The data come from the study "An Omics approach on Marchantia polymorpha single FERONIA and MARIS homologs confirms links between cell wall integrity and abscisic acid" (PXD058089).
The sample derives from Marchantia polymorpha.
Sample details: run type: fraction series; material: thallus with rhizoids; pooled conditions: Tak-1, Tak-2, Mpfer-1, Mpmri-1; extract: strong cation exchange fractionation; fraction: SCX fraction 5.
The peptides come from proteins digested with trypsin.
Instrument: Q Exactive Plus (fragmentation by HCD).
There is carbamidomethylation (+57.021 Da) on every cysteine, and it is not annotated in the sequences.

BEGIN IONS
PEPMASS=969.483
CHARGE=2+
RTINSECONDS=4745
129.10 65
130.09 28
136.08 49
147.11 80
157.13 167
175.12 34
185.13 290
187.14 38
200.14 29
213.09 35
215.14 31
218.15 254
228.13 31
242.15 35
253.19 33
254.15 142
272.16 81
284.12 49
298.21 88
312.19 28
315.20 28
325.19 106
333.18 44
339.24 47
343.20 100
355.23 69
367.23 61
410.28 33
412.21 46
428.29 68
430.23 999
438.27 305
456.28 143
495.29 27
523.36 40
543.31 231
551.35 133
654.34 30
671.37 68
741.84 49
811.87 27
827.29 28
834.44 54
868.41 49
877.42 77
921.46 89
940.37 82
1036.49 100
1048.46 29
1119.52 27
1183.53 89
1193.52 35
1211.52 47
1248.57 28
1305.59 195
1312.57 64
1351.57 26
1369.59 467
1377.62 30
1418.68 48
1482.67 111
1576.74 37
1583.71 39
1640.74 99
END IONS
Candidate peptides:
* AIIGTIGEM(+15.99)DSYQLPDAK | very high
PTMs: oxidation on M9 | Monoisotopic mass: 1936.9452 Da | Share of listed intensity explained: 87% | Bond coverage: 16 of 17 | Neutral mass: 1936.951 Da | Residues whose order the peaks leave open: A1-I2
Matched peaks: [(147.11, "y1+"), (218.15, "y2+"), (333.18, "y3+"), (430.23, "y4+"), (543.31, "y5+"), (671.37, "y6+"), (834.44, "y7+"), (921.46, "y8+"), (1036.49, "y9+"), (1183.53, "y10+"), (1312.57, "y11+"), (1369.59, "y12+"), (1482.67, "y13+"), (741.84, "y13++"), (1583.71, "y14+"), (1640.74, "y15+"), (877.42, "y16++"), (185.13, "b2+"), (298.21, "b3+"), (355.23, "b4+"), (456.28, "b5+"), (129.10, "y1-H2O+"), (130.09, "y1-NH3+"), (200.14, "y2-H2O+"), (412.21, "y4-H2O+"), (654.34, "y6-NH3+"), (1119.52, "y10-CH4SO+"), (1248.57, "y11-CH4SO+"), (1305.59, "y12-CH4SO+"), (1418.68, "y13-CH4SO+"), (1576.74, "y15-CH4SO+"), (811.87, "y15-H2O++"), (868.41, "y16-H2O++"), (438.27, "b5-H2O+"), (551.35, "b6-H2O+"), (1377.62, "b13-H2O+"), (157.13, "a2+"), (428.29, "a5+"), (187.14, "int(TI-CO)"), (213.09, "int(PD)"), (215.14, "int(TI)"), (242.15, "int(QL)"), (254.15, "int(IGT-H2O)"), (272.16, "int(IGT)"), (284.12, "int(PDA)"), (136.08, "imm. Y")]